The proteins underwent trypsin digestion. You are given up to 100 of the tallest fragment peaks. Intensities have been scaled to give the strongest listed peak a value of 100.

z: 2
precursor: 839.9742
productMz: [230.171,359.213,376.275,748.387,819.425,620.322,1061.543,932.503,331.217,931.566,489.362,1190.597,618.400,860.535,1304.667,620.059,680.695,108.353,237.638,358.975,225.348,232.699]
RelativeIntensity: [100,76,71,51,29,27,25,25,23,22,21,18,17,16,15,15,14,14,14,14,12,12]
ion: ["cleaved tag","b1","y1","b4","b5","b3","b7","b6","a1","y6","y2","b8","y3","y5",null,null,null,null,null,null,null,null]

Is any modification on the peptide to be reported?
Yes, this peptide carries a TMT 6/10/11-plex tag on the N-terminus and a TMT 6/10/11-plex tag on K10.

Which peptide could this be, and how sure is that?
(+229.16)-EFNQALEEIK(+229.16)
Match confidence: very high, 99%
Alternative assignments: nothing close

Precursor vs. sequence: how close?
Calculated m/z 839.9744 implies an error of -0.3 ppm.